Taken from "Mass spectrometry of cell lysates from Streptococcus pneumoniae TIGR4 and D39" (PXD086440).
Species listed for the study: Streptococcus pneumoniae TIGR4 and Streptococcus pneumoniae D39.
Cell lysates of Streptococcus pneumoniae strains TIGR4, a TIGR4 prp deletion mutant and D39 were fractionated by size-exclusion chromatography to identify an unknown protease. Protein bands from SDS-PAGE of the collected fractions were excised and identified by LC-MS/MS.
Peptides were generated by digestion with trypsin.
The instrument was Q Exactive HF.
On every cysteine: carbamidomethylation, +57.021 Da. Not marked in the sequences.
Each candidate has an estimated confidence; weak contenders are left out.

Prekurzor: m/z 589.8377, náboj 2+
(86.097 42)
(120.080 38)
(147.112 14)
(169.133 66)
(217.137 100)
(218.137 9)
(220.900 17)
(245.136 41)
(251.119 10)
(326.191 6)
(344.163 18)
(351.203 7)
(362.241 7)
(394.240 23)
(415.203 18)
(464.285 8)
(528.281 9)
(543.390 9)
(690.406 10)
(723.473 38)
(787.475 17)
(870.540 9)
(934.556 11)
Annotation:
86.097,immonium L/I
120.080,immonium F
147.112,y1
217.137,a2
245.136,b2
344.163,int(PM[+15.9949]V)
362.241,y7-CH4SO++
394.240,y7++
415.203,int(PM[+15.9949]VA)
543.390,y5
787.475,y7
934.556,y8
Rank 1: IMFPM[+15.9949]VALLK, probability 90%
Modifications: oxidation on M5 | Molecular formula: C56H95N11O12S2 | Theoretical neutral mass: 1177.6603 Da | Error: +0.5 ppm | Backbone bonds with an ion: 4 of 9 | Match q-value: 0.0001 | Protein match: Phosphoenolpyruvate-protein phosphotransferase (ptsI, A0A0H2ZMY1) | Position in protein: 392-401 | Protein's organism: Streptococcus pneumoniae